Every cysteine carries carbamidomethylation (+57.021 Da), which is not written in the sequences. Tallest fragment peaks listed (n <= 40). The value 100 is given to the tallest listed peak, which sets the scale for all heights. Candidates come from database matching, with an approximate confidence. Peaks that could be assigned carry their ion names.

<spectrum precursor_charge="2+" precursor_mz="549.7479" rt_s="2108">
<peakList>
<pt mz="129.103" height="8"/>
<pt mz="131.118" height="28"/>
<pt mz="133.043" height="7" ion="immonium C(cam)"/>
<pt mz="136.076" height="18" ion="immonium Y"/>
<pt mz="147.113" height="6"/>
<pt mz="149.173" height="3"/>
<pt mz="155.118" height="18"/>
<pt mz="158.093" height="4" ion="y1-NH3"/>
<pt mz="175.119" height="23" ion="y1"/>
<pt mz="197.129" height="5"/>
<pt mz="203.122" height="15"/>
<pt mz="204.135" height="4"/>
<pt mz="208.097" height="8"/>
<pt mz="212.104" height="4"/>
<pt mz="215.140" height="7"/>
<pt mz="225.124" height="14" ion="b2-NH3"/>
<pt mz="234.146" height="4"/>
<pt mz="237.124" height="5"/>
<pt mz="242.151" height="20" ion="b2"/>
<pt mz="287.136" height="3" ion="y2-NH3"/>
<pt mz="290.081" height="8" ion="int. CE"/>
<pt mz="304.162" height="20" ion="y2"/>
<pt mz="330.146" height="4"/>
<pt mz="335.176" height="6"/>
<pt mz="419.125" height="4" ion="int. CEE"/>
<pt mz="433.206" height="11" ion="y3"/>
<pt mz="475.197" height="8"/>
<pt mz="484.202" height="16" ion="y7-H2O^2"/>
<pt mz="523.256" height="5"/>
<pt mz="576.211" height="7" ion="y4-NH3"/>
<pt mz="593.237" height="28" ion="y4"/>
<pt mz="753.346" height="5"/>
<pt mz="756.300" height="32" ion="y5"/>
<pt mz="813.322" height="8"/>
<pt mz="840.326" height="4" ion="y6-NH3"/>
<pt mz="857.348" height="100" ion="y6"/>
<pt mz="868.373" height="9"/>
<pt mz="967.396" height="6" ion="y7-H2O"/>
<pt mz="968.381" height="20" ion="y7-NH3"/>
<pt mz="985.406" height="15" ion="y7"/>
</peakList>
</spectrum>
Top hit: IQTYCEER
Chance of being right: 0.99
PTMs: only the fixed ones; Formula: C45H71N13O17S; Calculated mass: 1097.4812 Da; Precursor error: +0.1 ppm; Matched intensity: 69%; Bonds covered: 7 of 7; Measured neutral mass: 1097.481 Da

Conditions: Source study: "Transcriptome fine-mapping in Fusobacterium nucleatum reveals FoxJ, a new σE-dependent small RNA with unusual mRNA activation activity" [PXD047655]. This one is from Fusobacterium nucleatum subsp. nucleatum ATCC 23726. Recorded for this sample: strain: ATCC 23726; material: cells; genome: NZ_CP028109.1. Peptides were generated by digestion with trypsin. Instrument: Orbitrap Fusion; fragmentation: HCD.